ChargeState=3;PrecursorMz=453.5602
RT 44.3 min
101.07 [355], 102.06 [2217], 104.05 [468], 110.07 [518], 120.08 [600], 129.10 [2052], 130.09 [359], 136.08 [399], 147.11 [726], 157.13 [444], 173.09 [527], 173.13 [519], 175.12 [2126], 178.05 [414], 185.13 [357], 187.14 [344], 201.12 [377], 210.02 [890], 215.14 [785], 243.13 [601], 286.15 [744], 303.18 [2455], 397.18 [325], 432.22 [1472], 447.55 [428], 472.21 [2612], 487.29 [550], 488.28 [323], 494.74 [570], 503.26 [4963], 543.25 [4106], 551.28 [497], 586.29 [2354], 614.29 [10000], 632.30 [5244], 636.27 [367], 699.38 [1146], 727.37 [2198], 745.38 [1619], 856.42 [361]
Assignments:
- 614.29: b6
- 632.30: y5
- 503.26: y4
- 543.25: b5
- 472.21: b4
- 303.18: y2
- 586.29: a6
- 102.06: imm. E
- 727.37: b7
- 175.12: y1
- 745.38: y6
- 432.22: y3
- 699.38: a7
- 215.14: internal LE-CO
- 286.15: y2-NH3
- 243.13: internal LE
- 157.13: internal AL-CO
- 856.42: b8
- 185.13: internal AL
- 101.07: imm. Q
Candidate peptides:
1. RAEDAALEAEQR (confidence 99%)
Mods: none
Chemical formula: C54H91N19O22
Intensity explained: 80%
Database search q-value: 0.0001
Precursor neutral mass: 1357.659 Da
Order not fixed by the main ion series: R1-D4

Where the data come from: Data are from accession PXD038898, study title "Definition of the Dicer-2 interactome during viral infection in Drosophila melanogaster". Sample from Drosophila melanogaster. Whole flies lysed, anti-GFP immunoprecipitation (uMACS), methanol/ammonium acetate precipitation, reduction-alkylation, trypsin digestion; nanoLC C18 reversed-phase, Q Exactive Plus, positive mode DDA, HCD; spectral counting. Experimental condition: material: whole adult flies; extract: anti-GFP immunoprecipitate. Cleavage enzyme: trypsin.